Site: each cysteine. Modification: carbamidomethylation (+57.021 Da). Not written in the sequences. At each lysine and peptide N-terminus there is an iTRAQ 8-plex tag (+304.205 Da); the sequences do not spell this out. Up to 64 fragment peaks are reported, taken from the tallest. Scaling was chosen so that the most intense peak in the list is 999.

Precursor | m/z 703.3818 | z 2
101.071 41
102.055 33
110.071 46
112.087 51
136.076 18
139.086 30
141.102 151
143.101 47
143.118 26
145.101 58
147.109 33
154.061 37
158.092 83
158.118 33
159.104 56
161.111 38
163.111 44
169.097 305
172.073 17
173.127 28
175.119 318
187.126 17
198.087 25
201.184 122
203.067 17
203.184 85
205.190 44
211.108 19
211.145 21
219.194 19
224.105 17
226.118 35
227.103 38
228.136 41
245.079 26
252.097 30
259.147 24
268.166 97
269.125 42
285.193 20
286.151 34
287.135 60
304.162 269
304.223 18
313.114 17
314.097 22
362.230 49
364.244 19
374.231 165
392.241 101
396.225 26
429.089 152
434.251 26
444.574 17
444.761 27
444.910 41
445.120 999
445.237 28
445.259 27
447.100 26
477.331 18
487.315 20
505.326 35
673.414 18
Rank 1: SLPAVQSDER (99%)
Formula: C52[13C]7H100N17[15N]O21
Precursor mass error: -1.8 ppm
Matched intensity: 28%
Source protein: DNA primase large subunit (Prim2, O89044)
Peak assignments: 175.119 is y1 | 304.162 is y2 | 392.241 is b1 | 268.166 is int PAV | 158.092 is y1-NH3 | 287.135 is y2-NH3 | 112.087 is imm R-NH3 | 101.071 is imm Q | 505.326 is b2 | 286.151 is y2-H2O | 102.055 is imm E | 396.225 is int PAVQ | 487.315 is b2-H2O | 364.244 is a1 | 477.331 is a2 | 673.414 is b4

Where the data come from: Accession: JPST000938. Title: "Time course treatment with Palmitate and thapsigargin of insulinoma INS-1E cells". Derived from Rattus rattus. Sample conditions: material: INS-1E insulinoma cells; strain: INS-1E. The proteins were cleaved with trypsin. Data were collected with HCD fragmentation on LTQ Orbitrap Velos.